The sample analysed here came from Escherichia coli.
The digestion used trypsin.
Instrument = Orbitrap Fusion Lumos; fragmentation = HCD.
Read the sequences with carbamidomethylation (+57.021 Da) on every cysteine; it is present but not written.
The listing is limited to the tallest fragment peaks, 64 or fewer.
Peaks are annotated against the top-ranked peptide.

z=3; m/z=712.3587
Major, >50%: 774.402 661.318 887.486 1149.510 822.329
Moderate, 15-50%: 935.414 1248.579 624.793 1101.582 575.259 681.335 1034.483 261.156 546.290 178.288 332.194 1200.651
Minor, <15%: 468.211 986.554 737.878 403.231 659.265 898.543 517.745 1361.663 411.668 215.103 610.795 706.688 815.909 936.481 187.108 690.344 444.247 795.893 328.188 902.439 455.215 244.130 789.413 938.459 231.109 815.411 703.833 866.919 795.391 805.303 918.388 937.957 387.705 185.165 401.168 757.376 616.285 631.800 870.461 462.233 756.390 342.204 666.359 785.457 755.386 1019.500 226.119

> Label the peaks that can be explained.
187.11	internal-VD-CO
215.10	internal-VD
226.12	b2-H2O
244.13	b2
261.16	y2
328.19	internal-LVD
332.19	y3
342.20	internal-ILD
387.71	y7++
401.17	internal-DE[+14.0157]AA
403.23	y4
411.67	b7++
444.25	y8++
468.21	b8++
517.75	b9++
546.29	y5
575.26	b10++
616.29	b11-NH3++
624.79	b11++
659.27	b6
661.32	y6
681.34	b12++
706.69	p-NH3+++
737.88	b13++
756.39	y7-H2O
757.38	y7-NH3
774.40	y7
795.39	b14++
795.89	b14++ M+1
805.30	b7-NH3
822.33	b7
866.92	b15++
870.46	y8-NH3
887.49	y8
902.44	b16++
918.39	b8-NH3
935.41	b8
937.96	b17++
938.46	b17++ M+1
986.55	y9
1034.48	b9
1101.58	y10
1149.51	b10
1200.65	y11
1248.58	b11
1361.66	b12

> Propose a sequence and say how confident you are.
1. KDEDGNYLVDVILDE[+14.0157]AANK	strong, 90%

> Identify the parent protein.
6-phosphogluconate dehydrogenase, decarboxylating (gnd, P00350), residues 242 to 260.

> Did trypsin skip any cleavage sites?
Cleavage did not occur after K1; the total is 1.

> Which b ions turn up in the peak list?
b2, b6, b7, b8, b9, b10, b11, b12, b13, b14, b15, b16 and b17.